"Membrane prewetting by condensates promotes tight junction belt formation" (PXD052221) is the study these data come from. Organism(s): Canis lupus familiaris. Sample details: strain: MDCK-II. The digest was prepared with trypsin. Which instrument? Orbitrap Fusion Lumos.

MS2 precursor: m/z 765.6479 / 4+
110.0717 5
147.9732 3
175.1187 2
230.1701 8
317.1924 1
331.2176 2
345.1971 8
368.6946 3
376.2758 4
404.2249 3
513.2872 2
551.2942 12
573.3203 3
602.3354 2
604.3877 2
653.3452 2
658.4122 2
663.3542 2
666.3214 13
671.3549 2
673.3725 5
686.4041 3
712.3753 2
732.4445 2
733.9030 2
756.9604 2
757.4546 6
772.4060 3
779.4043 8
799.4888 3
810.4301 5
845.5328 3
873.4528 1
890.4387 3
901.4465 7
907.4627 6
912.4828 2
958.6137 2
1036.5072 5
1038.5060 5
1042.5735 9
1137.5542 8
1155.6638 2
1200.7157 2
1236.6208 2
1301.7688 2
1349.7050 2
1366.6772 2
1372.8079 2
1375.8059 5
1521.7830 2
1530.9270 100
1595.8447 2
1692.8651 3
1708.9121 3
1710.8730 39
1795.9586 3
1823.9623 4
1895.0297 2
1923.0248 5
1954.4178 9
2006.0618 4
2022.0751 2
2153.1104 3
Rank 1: [TMT6plex]-DPAGTTEHAK[TMT6plex]EDIVTEQIDFSAAR
Assignment confidence: very strong, 99%
Close rivals: nothing close
Modifications: a TMT 6/10/11-plex tag on the N-terminus and a TMT 6/10/11-plex tag on K10
Formula: C126[13C]8H213N33[15N]2O46
Error: +0.4 ppm
Cleavages seen: 20 of 23
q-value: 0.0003
Measured neutral mass: 3058.562 Da
What each peak is: [(110.07, "Imm-H"), (175.12, "y1"), (230.17, "intact tag"), (317.19, "y3"), (345.20, "b1"), (404.22, "y4"), (513.29, "b3"), (551.29, "y5"), (602.34, "int. K[TMT6plex]ED"), (653.35, "b5-H2O"), (666.32, "y6"), (671.35, "b5"), (673.37, "int. AK[TMT6plex]ED"), (733.90, "b10²⁺"), (772.41, "b6"), (779.40, "y7"), (873.45, "y22³⁺"), (890.44, "y8-NH3"), (901.45, "b7"), (907.46, "y8"), (912.48, "b13²⁺"), (1036.51, "y9"), (1038.51, "b8"), (1137.55, "y10"), (1236.62, "y11"), (1349.71, "y12"), (1595.84, "b11"), (1692.87, "b12-H2O"), (1710.87, "b12"), (1795.96, "a13"), (1823.96, "b13"), (1895.03, "a14"), (1923.02, "b14"), (2006.06, "b15-H2O"), (2022.08, "y16"), (2153.11, "b16")]